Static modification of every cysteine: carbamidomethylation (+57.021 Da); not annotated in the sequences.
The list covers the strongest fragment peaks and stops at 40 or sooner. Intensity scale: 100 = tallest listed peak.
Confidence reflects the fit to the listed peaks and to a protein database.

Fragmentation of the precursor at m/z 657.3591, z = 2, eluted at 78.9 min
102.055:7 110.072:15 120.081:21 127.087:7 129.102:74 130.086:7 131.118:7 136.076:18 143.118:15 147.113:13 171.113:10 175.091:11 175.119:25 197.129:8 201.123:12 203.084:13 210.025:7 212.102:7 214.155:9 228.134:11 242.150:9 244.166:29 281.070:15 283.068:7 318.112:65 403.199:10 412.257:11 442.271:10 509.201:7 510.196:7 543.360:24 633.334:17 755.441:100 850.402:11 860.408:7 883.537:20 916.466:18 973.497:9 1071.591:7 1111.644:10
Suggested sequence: AMDIKPDAIALR (prob. 90%)
Chemical formula: C57H100N16O17S; Theoretical neutral mass: 1312.7173 Da; Mass error: -10.4 ppm; Share of listed intensity explained: 40%; Backbone bonds with an ion: 6 of 11; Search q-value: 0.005; From protein: Rieske domain-containing protein (DPMN_006726, A0A9D4RV85); Residues: 202-213; Order taken from the database: A1-M2, P6-D7, A8-L11
Assigned peaks: 175.091 -> a2; 175.119 -> y1; 203.084 -> b2; 318.112 -> b3; 442.271 -> y8++; 543.360 -> y5; 755.441 -> y7; 883.537 -> y8; 1111.644 -> y10

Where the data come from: The sample under study is from Dreissena rostriformis bugensis. Quagga mussels (Dreissena bugensis) were exposed for nine days to microplastic particles of polyamide, polyethylene terephthalate, polystyrene or polylactic acid, or to ground mussel shell as a natural particle control. Behaviour, antioxidant enzyme activity and the digestive gland proteome were compared between exposure groups. The sample: material: digestive gland. The sample was digested using trypsin. The mass spectrometer was Q Exactive HF-X.